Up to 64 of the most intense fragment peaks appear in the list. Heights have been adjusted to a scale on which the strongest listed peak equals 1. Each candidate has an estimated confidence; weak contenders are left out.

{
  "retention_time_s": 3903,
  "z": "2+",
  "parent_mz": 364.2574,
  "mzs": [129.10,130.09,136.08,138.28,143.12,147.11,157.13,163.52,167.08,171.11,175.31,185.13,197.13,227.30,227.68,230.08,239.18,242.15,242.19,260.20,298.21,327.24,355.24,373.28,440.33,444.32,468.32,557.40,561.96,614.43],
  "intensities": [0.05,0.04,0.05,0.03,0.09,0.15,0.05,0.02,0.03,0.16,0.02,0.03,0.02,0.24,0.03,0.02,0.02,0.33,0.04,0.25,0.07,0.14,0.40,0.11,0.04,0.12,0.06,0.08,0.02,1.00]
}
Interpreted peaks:
- y1, 147.11
- y2, 260.20
- y3, 373.28
- y4, 444.32
- y5, 557.40
- y6, 614.43
- b2, 171.11
- b4, 355.24
- b5, 468.32
- y1-H2O, 129.10
- y1-NH3, 130.09
- y2-H2O, 242.19
- a2, 143.12
- a4, 327.24
- a5, 440.33
- int LA-CO, 157.13
- int LA, 185.13
- int GLA, 242.15
- int LAL, 298.21
Call: LGLALLK (low, 45%); or IGLALLK (low, 45%); or IGLAIIK (very low, 5%)
The sequence fits with Ile and with Leu.

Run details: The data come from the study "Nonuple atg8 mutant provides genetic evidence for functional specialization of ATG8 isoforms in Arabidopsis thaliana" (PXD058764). The biological source of the sample is Arabidopsis thaliana. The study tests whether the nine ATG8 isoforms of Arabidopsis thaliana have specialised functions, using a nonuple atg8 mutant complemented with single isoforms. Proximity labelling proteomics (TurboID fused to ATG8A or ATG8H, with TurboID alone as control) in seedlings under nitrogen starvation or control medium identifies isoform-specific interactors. Conditions of this sample: strain: Col-0; material: seedlings, 7-day-old; extract: streptavidin pull-down of biotinylated proteins, on-bead trypsin digest. Digestion: trypsin. MS instrument: Orbitrap Exploris 480 | fragmentation: HCD.